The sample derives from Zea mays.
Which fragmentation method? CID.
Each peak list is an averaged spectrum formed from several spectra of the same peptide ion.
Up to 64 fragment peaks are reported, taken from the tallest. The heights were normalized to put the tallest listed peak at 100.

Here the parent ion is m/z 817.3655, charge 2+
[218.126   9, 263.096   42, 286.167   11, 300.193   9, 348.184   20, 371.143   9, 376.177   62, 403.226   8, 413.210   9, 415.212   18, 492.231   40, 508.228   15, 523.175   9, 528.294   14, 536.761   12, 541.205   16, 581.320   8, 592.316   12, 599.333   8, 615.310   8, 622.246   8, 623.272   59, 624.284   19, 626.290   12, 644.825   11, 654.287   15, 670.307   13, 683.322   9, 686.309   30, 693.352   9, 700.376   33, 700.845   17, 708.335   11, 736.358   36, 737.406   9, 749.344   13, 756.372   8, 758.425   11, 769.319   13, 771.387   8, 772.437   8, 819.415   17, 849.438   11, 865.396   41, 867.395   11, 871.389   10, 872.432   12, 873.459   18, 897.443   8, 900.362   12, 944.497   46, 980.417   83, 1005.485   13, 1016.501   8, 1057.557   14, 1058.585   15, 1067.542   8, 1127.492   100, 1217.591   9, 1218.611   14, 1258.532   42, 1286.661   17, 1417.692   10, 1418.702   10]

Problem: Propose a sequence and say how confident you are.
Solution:
  FDIMFDELMESTR, 99%

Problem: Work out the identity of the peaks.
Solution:
- y4, 492.23
- y5, 623.27
- y6, 736.36
- y7, 865.40
- y8, 980.42
- y9, 1127.49
- y10, 1258.53
- y11 2+, 686.31
- b2, 263.10
- b3, 376.18
- b5, 654.29
- b6, 769.32
- a3, 348.18
- a5, 626.29
- int. MFDE, 523.18
- y5 M+1, 624.28

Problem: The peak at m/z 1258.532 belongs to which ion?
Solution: Identity of m/z 1258.532: y10 - the last 10 residues (MFDELMESTR), charge 1+.

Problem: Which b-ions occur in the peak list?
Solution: b2, b3, b5 and b6.

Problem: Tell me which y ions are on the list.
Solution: y4, y5, y6, y7, y8, y9, y10 and y11.